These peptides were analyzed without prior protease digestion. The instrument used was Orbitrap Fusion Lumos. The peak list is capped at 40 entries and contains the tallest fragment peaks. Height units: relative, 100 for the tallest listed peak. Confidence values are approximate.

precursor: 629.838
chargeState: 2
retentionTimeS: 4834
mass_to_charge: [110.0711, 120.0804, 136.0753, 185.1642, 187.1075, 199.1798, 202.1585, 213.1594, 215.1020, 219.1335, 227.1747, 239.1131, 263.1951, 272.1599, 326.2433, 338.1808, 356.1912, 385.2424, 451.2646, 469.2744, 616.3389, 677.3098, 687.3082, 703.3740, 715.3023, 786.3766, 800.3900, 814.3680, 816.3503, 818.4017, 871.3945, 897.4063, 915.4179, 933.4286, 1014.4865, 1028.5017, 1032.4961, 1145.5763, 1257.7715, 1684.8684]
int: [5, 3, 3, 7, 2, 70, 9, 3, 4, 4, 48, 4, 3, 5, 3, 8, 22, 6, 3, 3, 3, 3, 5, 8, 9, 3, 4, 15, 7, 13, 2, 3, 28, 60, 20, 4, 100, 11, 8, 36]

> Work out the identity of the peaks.
219.1335 y2, 356.1912 y3, 469.2744 y4, 616.3389 y5, 703.3740 y6, 818.4017 y7, 933.4286 y8, 1032.4961 y9, 1145.5763 y10, 227.1747 b2, 326.2433 b3, 338.1808 y3-H2O, 451.2646 y4-H2O, 800.3900 y7-H2O, 915.4179 y8-H2O, 1014.4865 y9-H2O, 199.1798 a2, 185.1642 int LV-CO, 187.1075 int VD-CO, 213.1594 int LV, 215.1020 int VD, 239.1131 int HT, 110.0711 imm H, 120.0804 imm F

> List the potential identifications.
LLVDDSFLHTV (confident)

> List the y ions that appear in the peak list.
y2, y3, y4, y5, y6, y7, y8, y9 and y10.

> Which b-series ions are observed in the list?
b2 and b3.

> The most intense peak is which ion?
The signal at m/z 1032.4961 is annotated y9: the last 9 residues (VDDSFLHTV), charge 1+.

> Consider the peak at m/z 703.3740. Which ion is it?
m/z 703.3740 is identified as y6, representing the last 6 residues (SFLHTV), charge 1+.